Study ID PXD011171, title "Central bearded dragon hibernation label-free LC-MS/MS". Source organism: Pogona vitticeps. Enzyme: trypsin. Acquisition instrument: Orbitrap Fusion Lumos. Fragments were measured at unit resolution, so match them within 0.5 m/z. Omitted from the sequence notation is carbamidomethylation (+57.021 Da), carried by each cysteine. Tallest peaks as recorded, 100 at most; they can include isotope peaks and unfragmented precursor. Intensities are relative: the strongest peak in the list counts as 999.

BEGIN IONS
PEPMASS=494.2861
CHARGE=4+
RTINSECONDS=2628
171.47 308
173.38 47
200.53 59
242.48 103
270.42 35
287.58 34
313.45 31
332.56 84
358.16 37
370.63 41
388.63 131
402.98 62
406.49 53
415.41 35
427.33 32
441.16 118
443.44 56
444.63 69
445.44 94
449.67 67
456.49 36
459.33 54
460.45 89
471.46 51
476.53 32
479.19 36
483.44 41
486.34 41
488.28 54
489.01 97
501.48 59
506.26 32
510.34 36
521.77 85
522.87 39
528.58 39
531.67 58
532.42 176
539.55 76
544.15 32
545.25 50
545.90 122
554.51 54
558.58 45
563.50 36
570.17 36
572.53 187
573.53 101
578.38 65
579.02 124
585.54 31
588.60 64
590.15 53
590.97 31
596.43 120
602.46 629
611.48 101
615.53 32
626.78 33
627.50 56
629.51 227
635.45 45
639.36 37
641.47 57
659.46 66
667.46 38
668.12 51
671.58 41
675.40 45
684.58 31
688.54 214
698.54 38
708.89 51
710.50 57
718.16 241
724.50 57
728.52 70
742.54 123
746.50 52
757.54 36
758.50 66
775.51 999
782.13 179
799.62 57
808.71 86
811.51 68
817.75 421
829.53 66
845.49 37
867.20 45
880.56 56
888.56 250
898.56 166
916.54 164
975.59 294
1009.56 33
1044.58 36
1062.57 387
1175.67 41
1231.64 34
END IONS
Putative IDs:
1. AVAVAKTGTISSISDLQGKK (confident)
PTMs: none; Chemical formula: C85H152N24O29; Explained intensity: 50%; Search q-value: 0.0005; Precursor neutral mass: 1973.115 Da
Peak identities: 332.56 is y3 | 460.45 is y4 | 688.54 is y6 | 775.51 is y7 | 388.63 is y7^2 | 888.56 is y8 | 975.59 is y9 | 1062.57 is y10 | 1175.67 is y11 | 588.60 is y11^2 | 667.46 is y13^2 | 718.16 is y14^2 | 782.13 is y15^2 | 521.77 is y15^3 | 817.75 is y16^2 | 867.20 is y17^2 | 602.46 is y18^3 | 242.48 is b3 | 641.47 is b7 | 698.54 is b8 | 799.62 is b9 | 757.54 is y7-H2O | 808.71 is y16-H2O^2 | 171.47 is b4^2 or b2